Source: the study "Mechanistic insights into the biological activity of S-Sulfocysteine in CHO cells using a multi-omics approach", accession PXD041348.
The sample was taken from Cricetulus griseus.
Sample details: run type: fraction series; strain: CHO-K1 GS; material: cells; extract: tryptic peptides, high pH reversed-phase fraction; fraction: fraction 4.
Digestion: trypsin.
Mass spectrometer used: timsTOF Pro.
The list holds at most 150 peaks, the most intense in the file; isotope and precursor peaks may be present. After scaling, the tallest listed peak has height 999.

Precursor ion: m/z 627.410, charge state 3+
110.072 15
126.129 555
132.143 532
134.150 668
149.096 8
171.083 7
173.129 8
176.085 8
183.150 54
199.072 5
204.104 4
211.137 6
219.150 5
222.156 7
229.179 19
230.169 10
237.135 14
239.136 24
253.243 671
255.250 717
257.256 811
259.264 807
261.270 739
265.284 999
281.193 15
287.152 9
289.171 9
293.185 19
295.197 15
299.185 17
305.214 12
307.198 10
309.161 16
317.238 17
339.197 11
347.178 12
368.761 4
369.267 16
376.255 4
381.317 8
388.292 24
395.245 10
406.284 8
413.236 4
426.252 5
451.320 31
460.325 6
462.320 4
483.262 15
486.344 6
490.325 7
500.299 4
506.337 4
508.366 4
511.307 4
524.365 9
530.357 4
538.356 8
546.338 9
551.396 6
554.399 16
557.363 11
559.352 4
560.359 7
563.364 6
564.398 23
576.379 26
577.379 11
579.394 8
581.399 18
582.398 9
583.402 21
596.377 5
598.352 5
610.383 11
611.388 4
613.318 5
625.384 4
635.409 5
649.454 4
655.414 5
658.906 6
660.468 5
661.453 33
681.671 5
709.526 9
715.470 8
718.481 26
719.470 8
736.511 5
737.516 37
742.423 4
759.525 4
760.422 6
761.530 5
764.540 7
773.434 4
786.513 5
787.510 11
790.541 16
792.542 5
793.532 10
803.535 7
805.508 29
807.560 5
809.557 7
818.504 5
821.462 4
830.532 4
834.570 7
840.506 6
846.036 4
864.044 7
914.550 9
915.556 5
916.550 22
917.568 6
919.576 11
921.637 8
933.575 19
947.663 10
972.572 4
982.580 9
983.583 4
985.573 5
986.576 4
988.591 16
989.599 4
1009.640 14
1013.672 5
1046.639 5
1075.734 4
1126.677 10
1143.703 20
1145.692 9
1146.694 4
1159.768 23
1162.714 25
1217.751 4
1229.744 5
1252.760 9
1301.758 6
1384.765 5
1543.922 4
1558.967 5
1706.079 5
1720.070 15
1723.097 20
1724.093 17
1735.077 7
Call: [+304.2071]-K[+304.2071]PIQSGPLK[+304.2071]
Confidence: highly likely
Could also be: none found
PTMs: a TMTpro tag on the N-terminus, a TMTpro tag on K1 and a TMTpro tag on K9 | Chemical formula: C68[13C]21H153N15[15N]6O21 | Monoisotopic mass: 1879.2077 Da | Bonds covered: 8 of 8 | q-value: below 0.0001
Annotation: reporter (126.129); reporter (132.143); reporter (134.150); intact tag (305.214); b1^2 (369.267); y1 (451.320); b4^2 (538.356); y2 (564.398); b6^2 (610.383); b7^2 (658.906); y3 (661.453); a1 (709.526); y4 (718.481); b1 (737.516); y5-18 (787.510); y5 (805.508); b2 (834.570); y6-17 (916.550); y6 (933.575); b3 (947.663); y7 (1046.639); y8-17 (1126.677); y8 (1143.703)